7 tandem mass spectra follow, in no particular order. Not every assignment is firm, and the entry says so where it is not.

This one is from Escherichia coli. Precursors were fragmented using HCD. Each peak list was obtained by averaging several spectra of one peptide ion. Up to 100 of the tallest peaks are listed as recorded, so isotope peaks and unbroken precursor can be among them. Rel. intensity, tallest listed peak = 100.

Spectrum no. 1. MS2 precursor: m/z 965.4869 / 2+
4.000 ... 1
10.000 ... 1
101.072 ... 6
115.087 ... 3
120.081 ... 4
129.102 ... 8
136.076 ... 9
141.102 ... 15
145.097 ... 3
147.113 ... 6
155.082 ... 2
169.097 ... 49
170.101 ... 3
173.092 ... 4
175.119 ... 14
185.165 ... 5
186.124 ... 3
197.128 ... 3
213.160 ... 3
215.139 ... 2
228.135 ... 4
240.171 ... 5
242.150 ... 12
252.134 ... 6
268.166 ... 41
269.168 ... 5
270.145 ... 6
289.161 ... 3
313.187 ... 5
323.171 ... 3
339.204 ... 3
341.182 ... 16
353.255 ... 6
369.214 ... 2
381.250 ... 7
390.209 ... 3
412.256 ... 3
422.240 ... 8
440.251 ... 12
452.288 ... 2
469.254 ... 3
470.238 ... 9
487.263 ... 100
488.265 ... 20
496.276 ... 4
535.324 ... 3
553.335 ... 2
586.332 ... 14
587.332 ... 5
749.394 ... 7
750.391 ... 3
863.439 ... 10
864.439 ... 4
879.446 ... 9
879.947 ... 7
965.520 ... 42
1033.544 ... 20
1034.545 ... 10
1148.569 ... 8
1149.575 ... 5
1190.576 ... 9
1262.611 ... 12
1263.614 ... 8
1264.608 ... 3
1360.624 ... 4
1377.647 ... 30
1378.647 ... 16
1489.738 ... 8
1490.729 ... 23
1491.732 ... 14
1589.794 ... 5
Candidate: ATPAVIN(+0.98)NDGLNYVPTNR, firm, 98%
Modified residues: deamidation on N7
Source protein: Pyruvate/proton symporter BtsT (btsT, P39396)
Residues: 70-87
Fragment matches: 136.076 (Y immonium); 141.102 (internal PA-CO); 145.097 (a2); 155.082 (b2-H2O); 169.097 (internal PA); 170.101 (internal PA isotope); 173.092 (b2); 175.119 (y1); 185.165 (internal VI-CO); 197.128 (internal VP); 213.160 (internal VI); 228.135 (internal LN); 242.150 (a3); 252.134 (b3-H2O); 268.166 (internal PAV); 269.168 (internal PAV isotope); 270.145 (b3); 289.161 (y2); 313.187 (a4); 323.171 (b4-H2O); 341.182 (b4); 369.214 (internal TPAV); 381.250 (internal PAVI); 390.209 (y3); 412.256 (a5); 422.240 (b5-H2O); 440.251 (b5); 469.254 (y4-H2O); 470.238 (y4-NH3); 487.263 (y4); 488.265 (y4 isotope); 496.276 (internal PAVIN(+0.98)); 535.324 (b6-H2O); 553.335 (b6); 586.332 (y5); 587.332 (y5 isotope); 749.394 (y6); 750.391 (y6 isotope); 863.439 (y7); 864.439 (y7 isotope); 879.446 (y16++); 879.947 (y16++ isotope); 1033.544 (y9); 1034.545 (y9 isotope); 1148.569 (y10); 1149.575 (y10 isotope); 1262.611 (y11); 1263.614 (y11 isotope); 1264.608 (y11 2nd isotope); 1360.624 (y12-NH3); 1377.647 (y12); 1378.647 (y12 isotope); 1490.729 (y13); 1491.732 (y13 isotope); 1589.794 (y14)

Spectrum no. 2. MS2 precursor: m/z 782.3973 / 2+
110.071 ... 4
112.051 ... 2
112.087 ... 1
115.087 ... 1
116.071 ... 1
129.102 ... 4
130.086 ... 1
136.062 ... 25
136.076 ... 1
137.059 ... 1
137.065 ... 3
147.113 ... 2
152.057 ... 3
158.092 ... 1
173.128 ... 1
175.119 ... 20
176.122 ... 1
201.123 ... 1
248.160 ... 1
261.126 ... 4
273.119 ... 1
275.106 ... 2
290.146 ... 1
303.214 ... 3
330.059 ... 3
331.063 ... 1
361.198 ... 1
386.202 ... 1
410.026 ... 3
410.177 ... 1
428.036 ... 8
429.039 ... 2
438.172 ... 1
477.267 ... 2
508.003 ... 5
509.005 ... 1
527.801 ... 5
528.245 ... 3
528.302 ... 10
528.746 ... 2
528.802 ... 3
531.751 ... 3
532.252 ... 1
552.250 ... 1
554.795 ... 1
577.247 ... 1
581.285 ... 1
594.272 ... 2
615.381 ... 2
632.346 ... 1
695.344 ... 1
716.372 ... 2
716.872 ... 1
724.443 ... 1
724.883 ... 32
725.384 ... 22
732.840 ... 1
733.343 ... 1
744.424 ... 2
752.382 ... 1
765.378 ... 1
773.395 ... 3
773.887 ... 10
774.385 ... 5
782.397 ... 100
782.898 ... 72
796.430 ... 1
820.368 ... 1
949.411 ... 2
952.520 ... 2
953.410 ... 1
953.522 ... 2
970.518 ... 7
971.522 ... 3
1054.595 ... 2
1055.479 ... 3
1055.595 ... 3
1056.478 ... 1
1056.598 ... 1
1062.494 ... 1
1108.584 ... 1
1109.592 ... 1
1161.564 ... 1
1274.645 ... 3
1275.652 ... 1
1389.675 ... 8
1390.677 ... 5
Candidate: DGAGHRPEELVIDR, firm, 99%
Modified residues: none
Source protein: Molybdopterin-guanine dinucleotide biosynthesis adapter protein (mobB, P32125)
Residues: 123-136
Fragment matches: 110.071 (H immonium); 112.087 (R-NH3 immonium); 158.092 (y1-NH3); 175.119 (y1); 176.122 (y1 isotope); 273.119 (y2-NH3); 290.146 (y2); 386.202 (y3-NH3); 410.177 (a5); 438.172 (b5); 531.751 (b10++); 532.252 (b10++ isotope); 577.247 (b6-NH3); 581.285 (b11++); 594.272 (b6); 615.381 (y5); 632.346 (y10++); 695.344 (b13++); 716.372 (y13-NH3++); 716.872 (y13-NH3++ isotope); 724.883 (y13++); 725.384 (y13++ isotope); 744.424 (y6); 773.395 (prec-H2O++); 773.887 (prec-NH3++); 774.385 (prec-NH3++ isotope); 782.397 (prec++); 782.898 (prec++ isotope); 820.368 (b8); 949.411 (b9); 970.518 (y8); 971.522 (y8 isotope); 1062.494 (b10); 1161.564 (b11); 1274.645 (b12); 1275.652 (b12 isotope); 1389.675 (b13); 1390.677 (b13 isotope)

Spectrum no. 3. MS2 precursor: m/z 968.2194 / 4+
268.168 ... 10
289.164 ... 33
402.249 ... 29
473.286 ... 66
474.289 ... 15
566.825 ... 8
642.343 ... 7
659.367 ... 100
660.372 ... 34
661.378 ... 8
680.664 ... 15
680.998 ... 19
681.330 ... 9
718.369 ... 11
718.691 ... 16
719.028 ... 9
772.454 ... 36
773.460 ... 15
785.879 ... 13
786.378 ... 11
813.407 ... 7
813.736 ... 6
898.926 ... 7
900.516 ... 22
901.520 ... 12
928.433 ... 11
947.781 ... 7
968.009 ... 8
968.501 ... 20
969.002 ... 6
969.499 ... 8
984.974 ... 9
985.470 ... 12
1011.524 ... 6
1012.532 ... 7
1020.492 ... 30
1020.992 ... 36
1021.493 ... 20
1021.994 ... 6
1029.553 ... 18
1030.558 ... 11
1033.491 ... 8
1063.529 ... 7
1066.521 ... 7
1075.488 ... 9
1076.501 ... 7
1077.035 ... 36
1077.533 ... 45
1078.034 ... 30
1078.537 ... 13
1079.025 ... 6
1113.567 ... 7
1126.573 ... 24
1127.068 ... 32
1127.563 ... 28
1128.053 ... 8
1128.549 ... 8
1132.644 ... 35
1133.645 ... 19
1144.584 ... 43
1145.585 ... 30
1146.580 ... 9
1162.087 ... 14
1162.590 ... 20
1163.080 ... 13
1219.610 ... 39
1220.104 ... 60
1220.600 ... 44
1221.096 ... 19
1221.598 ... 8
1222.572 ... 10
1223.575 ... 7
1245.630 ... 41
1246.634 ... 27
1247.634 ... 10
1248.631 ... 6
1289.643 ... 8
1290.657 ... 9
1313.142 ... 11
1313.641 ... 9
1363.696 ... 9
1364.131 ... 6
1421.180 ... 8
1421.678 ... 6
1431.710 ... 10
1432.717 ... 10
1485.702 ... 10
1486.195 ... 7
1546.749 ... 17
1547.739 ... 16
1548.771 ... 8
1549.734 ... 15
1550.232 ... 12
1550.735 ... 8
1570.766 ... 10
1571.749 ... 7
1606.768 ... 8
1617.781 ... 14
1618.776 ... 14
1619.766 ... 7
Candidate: DGAYVREHFFGKYPETAALVADWTDEQ(+0.98)IWALNR, firm, 98%
Modified residues: deamidation on Q27
Source protein: Pyruvate dehydrogenase E1 component (aceE, P0AFG8)
Residues: 330-362
Fragment matches: 289.164 (y2); 402.249 (y3); 473.286 (y4); 474.289 (y4 isotope); 642.343 (y5-NH3); 659.367 (y5); 660.372 (y5 isotope); 661.378 (y5 2nd isotope); 680.664 (b18+++); 680.998 (b18+++ isotope); 681.330 (b18+++ 2nd isotope); 718.369 (b19+++); 718.691 (b19+++ isotope); 719.028 (b19+++ 2nd isotope); 772.454 (y6); 773.460 (y6 isotope); 785.879 (b13++); 786.378 (b13++ isotope); 813.407 (b22+++); 813.736 (b22+++ isotope); 898.926 (b15++); 928.433 (b8); 984.974 (b17++); 985.470 (b17++ isotope); 1012.532 (y8-H2O); 1020.492 (b18++); 1020.992 (b18++ isotope); 1021.493 (b18++ 2nd isotope); 1021.994 (b18++ 3rd isotope); 1033.491 (b27+++); 1075.488 (b9); 1076.501 (b9 isotope); 1077.035 (b19++); 1077.533 (b19++ isotope); 1078.034 (b19++ 2nd isotope); 1078.537 (b19++ 3rd isotope); 1126.573 (b20++); 1127.068 (b20++ isotope); 1127.563 (b20++ 2nd isotope); 1128.053 (b20++ 3rd isotope); 1162.087 (b21++); 1162.590 (b21++ isotope); 1163.080 (b21++ 2nd isotope); 1219.610 (b22++); 1220.104 (b22++ isotope); 1220.600 (b22++ 2nd isotope); 1221.096 (b22++ 3rd isotope); 1222.572 (b10); 1223.575 (b10 isotope); 1432.717 (y11); 1549.734 (b27++); 1550.232 (b27++ isotope); 1550.735 (b27++ 2nd isotope); 1570.766 (b13); 1571.749 (b13 isotope)

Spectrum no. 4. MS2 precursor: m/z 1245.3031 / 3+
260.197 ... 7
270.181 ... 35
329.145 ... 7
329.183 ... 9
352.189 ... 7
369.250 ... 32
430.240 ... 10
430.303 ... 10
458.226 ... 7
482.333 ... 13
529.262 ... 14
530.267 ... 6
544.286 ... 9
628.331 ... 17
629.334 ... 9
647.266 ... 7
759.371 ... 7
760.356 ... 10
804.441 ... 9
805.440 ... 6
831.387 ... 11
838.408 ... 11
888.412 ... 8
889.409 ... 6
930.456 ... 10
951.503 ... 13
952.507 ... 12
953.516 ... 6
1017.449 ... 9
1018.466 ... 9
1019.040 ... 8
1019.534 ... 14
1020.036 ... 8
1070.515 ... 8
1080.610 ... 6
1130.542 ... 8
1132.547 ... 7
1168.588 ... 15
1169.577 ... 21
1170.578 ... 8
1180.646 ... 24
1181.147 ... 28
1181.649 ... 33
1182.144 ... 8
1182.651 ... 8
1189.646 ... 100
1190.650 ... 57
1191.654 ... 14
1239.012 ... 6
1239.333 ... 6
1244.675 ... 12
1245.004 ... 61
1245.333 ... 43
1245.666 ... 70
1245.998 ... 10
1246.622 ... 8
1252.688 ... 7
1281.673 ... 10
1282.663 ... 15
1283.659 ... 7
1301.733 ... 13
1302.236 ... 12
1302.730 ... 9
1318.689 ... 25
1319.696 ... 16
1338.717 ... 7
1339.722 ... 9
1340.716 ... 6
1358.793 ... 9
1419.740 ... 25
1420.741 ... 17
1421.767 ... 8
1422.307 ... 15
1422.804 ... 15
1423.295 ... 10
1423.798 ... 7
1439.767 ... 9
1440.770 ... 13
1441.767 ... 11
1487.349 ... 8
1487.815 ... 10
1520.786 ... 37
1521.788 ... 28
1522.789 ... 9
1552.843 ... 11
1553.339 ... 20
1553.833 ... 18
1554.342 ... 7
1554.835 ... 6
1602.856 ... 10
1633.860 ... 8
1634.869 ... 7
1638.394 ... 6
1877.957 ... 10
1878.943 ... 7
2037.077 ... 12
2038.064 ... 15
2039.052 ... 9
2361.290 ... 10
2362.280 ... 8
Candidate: AVVVIDENDN(+0.98)VIFSQLVDEITTEPDYEAALAVLK, tentative, 60%; or AVVVIDEN(+0.98)DNVIFSQLVDEITTEPDYEAALAVLK, speculative, 35%
Source protein: Thiol peroxidase (tpx, P0A862)
Residues: 134-167
Fragment matches for the leading candidate: 260.197 (y2); 270.181 (b3); 329.183 (internal SQL); 369.250 (b4); 430.303 (y4); 482.333 (b5); 647.266 (internal PDYEAA); 1169.577 (b11); 1170.578 (b11 isotope); 1189.646 (y11); 1190.650 (y11 isotope); 1191.654 (y11 2nd isotope); 1282.663 (b12); 1283.659 (b12 isotope); 1318.689 (y12); 1319.696 (y12 isotope); 1419.740 (y13); 1420.741 (y13 isotope); 1421.767 (y13 2nd isotope); 1520.786 (y14); 1521.788 (y14 isotope); 1522.789 (y14 2nd isotope); 1633.860 (y15); 1634.869 (y15 isotope)

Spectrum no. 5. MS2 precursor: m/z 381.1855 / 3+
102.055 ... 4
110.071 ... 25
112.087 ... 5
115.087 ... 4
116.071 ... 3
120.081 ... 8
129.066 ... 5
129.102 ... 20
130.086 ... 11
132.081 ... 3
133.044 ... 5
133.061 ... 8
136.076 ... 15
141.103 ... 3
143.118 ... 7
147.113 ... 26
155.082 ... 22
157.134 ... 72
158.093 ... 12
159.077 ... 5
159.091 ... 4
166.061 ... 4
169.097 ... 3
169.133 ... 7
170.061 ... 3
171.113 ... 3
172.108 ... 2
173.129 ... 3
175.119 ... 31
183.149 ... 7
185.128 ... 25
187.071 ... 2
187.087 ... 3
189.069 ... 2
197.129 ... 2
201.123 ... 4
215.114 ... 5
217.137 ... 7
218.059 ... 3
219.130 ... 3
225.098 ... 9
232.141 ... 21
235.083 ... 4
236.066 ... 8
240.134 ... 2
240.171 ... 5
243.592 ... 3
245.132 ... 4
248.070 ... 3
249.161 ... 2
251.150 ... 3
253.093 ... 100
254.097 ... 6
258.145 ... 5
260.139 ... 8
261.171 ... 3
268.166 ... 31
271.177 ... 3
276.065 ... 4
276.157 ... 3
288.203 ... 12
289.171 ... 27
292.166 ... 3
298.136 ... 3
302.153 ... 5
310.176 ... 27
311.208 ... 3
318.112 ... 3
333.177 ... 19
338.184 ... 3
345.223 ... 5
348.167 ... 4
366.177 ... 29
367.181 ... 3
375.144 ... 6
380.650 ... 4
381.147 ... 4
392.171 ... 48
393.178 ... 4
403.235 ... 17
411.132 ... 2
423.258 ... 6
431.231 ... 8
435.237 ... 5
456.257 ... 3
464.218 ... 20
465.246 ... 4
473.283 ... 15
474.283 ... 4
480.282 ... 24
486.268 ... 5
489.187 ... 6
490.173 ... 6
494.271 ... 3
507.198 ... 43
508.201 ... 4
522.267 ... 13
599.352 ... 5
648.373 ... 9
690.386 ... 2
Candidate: DHIVGLN(+0.98)C(+57.02)GR, firm, 99%
Modified residues: deamidation on N7 and carbamidomethylation on C8
Source protein: Malate synthase A (aceB, P08997)
Residues: 267-276
Fragment matches: 110.071 (H immonium); 112.087 (R-NH3 immonium); 133.044 (C(cam) immonium); 158.093 (y1-NH3); 175.119 (y1); 215.114 (y2-NH3); 225.098 (a2); 232.141 (y2); 235.083 (b2-H2O); 253.093 (b2); 254.097 (b2 isotope); 338.184 (a3); 348.167 (b3-H2O); 366.177 (b3); 367.181 (b3 isotope); 375.144 (y3-NH3); 392.171 (y3); 393.178 (y3 isotope); 465.246 (b4); 489.187 (y4-H2O); 490.173 (y4-NH3); 494.271 (a5); 507.198 (y4); 508.201 (y4 isotope); 522.267 (b5)

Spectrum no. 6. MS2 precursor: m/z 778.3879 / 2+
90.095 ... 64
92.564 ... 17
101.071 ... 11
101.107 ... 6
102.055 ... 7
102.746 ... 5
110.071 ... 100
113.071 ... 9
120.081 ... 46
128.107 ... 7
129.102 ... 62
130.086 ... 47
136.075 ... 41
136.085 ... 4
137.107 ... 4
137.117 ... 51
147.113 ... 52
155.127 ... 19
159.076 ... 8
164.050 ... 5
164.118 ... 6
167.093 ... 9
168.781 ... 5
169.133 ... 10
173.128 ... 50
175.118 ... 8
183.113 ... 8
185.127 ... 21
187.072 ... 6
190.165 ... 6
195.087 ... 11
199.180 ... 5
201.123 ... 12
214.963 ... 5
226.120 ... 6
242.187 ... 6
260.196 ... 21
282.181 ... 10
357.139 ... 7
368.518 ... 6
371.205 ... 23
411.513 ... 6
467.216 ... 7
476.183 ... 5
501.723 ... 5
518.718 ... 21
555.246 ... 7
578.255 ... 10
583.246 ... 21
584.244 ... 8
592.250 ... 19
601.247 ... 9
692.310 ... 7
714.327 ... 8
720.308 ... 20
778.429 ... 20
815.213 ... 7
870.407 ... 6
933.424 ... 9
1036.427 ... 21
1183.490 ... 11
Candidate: ASGTEHHGGVCFLIK, firm, 99%
Modified residues: none
Source protein: Uncharacterized tRNA/rRNA methyltransferase YfiF (yfiF, P0AGJ5)
Residues: 165-179
Fragment matches: 101.107 (K immonium); 102.055 (E immonium); 110.071 (H immonium); 120.081 (F immonium); 129.102 (y1-H2O); 130.086 (y1-NH3); 147.113 (y1); 159.076 (b2); 167.093 (internal HG-CO); 195.087 (internal HG); 242.187 (y2-H2O); 260.196 (y2); 467.216 (b10++); 518.718 (b11++); 555.246 (a6); 583.246 (b6); 584.244 (b6 isotope); 592.250 (b12++); 692.310 (a7); 720.308 (b7); 933.424 (b10); 1036.427 (b11); 1183.490 (b12)

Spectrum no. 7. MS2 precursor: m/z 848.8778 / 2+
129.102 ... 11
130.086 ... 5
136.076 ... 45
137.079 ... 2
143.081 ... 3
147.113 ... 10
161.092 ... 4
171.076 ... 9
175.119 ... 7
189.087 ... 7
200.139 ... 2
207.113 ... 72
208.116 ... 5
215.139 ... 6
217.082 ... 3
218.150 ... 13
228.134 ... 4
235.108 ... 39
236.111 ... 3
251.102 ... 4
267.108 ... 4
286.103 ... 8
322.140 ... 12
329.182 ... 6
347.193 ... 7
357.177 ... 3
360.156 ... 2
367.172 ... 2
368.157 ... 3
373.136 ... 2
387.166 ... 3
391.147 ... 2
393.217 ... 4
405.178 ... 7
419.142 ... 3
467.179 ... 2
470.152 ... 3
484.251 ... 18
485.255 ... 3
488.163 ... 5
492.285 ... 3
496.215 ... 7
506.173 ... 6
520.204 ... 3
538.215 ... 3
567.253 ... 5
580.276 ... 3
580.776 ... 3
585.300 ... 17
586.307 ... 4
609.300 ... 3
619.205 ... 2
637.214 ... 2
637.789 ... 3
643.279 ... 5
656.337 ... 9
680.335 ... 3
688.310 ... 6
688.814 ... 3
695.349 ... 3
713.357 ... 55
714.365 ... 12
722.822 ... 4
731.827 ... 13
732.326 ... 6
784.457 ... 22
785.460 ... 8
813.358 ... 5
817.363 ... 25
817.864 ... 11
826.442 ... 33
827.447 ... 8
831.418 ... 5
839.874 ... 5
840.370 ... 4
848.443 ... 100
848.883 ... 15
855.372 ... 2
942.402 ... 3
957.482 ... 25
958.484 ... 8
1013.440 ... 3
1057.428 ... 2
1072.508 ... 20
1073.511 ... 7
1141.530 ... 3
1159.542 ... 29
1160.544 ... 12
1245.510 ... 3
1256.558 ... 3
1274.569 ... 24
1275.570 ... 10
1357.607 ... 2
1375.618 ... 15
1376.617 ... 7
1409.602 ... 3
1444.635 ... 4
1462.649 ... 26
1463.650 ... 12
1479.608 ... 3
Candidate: AYSTDSN(+0.98)MLGATHEAK, firm, 99%
Modified residues: deamidation on N7
Source protein: Argininosuccinate synthase (argG, P0A6E4)
Residues: 190-205
Fragment matches: 129.102 (y1-H2O); 130.086 (y1-NH3); 136.076 (Y immonium); 137.079 (Y immonium isotope); 147.113 (y1); 161.092 (internal ST-CO); 171.076 (internal ST-H2O); 189.087 (internal ST); 200.139 (y2-H2O); 207.113 (a2); 208.116 (a2 isotope); 217.082 (internal TD); 218.150 (y2); 235.108 (b2); 236.111 (b2 isotope); 251.102 (internal YS); 267.108 (internal HE); 322.140 (b3); 329.182 (y3-H2O); 347.193 (y3); 360.156 (internal N(+0.98)ML); 367.172 (internal GATH); 368.157 (internal THE); 391.147 (internal STDS); 405.178 (b4-H2O); 419.142 (internal TDSN(+0.98)); 467.179 (internal YSTD); 484.251 (y4); 485.255 (y4 isotope); 520.204 (b5-H2O); 538.215 (b5); 580.276 (y11++); 580.776 (y11++ isotope); 585.300 (y5); 586.307 (y5 isotope); 637.789 (y12++); 656.337 (y6); 688.310 (y13++); 688.814 (y13++ isotope); 695.349 (y7-H2O); 713.357 (y7); 714.365 (y7 isotope); 722.822 (y14-H2O++); 731.827 (y14++); 732.326 (y14++ isotope); 813.358 (y15++); 826.442 (y8); 827.447 (y8 isotope); 839.874 (prec-H2O++); 840.370 (prec-H2O++ isotope); 848.883 (prec++); 957.482 (y9); 958.484 (y9 isotope); 1072.508 (y10); 1073.511 (y10 isotope); 1141.530 (y11-H2O); 1159.542 (y11); 1160.544 (y11 isotope); 1256.558 (y12-H2O); 1274.569 (y12); 1275.570 (y12 isotope); 1357.607 (y13-H2O); 1375.618 (y13); 1376.617 (y13 isotope); 1444.635 (y14-H2O); 1462.649 (y14); 1463.650 (y14 isotope); 1479.608 (b14)